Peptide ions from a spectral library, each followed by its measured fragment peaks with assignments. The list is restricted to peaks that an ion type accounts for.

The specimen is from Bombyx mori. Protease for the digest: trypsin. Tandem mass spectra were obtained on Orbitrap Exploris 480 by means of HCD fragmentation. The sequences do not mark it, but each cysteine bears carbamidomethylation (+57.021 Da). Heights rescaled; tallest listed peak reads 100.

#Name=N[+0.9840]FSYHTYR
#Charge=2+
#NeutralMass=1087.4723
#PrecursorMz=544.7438
973.453,"3.1" <y7>
826.386,"71.9" <y6>
809.365,"6.7" <y6-NH3>
808.378,"5.5" <y6-H2O>
739.354,"31.6" <y5>
722.332,"2.6" <y5-NH3>
721.344,"1.8" <y5-H2O>
650.259,"2.3" <b5>
576.290,"62.0" <y4>
559.266,"6.7" <y4-NH3>
558.279,"5.6" <y4-H2O>
536.237,"7.5" <prec-NH3 2+>
535.739,"4.5" <prec-H2O 2+>
489.208,"2.6" <internal-SYHT>
487.230,"12.5" <y7 2+>
439.230,"39.6" <y3>
422.203,"1.6" <y3-NH3>
421.218,"2.0" <y3-H2O>
413.696,"22.1" <y6 2+>
404.690,"5.4" <y6-H2O 2+>
402.177,"2.1" <internal-YHT>
388.163,"5.0" <internal-SYH>
361.174,"4.2" <y5-H2O 2+>
350.135,"12.5" <b3>
338.183,"10.9" <y2>
332.124,"16.5" <b3-H2O>
301.130,"5.2" <internal-YH>
288.648,"28.4" <y4 2+>
279.643,"10.4" <y4-H2O 2+>
263.103,"27.4" <b2>
251.103,"1.6" <internal-SY>
239.115,"4.6" <internal-HT>
235.108,"100.0" <a2>
223.108,"14.4" <internal-SY-CO>
175.119,"22.9" <y1>
158.093,"3.1" <y1-NH3>
136.076,"24.0" <Imm-Y>
120.081,"51.9" <Imm-F>
Confidence: 0.99